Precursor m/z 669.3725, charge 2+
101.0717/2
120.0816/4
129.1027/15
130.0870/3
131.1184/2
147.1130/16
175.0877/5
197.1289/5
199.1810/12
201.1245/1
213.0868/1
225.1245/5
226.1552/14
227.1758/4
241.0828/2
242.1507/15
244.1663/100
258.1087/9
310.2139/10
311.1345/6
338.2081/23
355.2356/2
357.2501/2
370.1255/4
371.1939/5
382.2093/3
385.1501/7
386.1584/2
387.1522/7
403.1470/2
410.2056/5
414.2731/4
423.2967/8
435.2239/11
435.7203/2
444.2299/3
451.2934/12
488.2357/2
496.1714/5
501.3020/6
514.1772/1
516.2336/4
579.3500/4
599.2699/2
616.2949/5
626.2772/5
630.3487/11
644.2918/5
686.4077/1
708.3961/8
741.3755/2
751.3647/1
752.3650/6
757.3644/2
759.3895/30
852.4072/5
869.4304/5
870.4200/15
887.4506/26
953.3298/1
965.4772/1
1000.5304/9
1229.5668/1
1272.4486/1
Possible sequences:
1. [Gln->pyro-Glu]-QIIIQEESGIPK - firm, 99%
Calculated monoisotopic mass: 1336.7238 Da
Precursor mass error: +4.9 ppm
Intensity explained: 81%
Bond coverage: 10 of 11
Species: Homo sapiens
Residues whose order the peaks leave open: Q1-I2
Fragment annotation:
  147.1130 y1+
  244.1663 y2+
  357.2501 y3+
  414.2731 y4+
  501.3020 y5+
  630.3487 y6+
  759.3895 y7+
  887.4506 y8+
  444.2299 y8++
  1000.5304 y9+
  225.1245 b2+
  338.2081 b3+
  451.2934 b4+
  579.3500 b5+
  708.3961 b6+
  129.1027 y1-H2O+
  130.0870 y1-NH3+
  226.1552 y2-H2O+
  741.3755 y7-H2O+
  371.1939 y7-H2O++
  869.4304 y8-H2O+
  870.4200 y8-NH3+
  435.2239 y8-H2O++
  435.7203 y8-NH3++
  197.1289 a2+
  310.2139 a3+
  423.2967 a4+
  199.1810 int II-CO
  227.1758 int II
  242.1507 int IQ
  258.1087 int QE
  355.2356 int IIQ
  387.1522 int QEE
  403.1470 int EESG
  101.0717 immonium Q

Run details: Sample origin: Homo sapiens. Ions fragmented via HCD.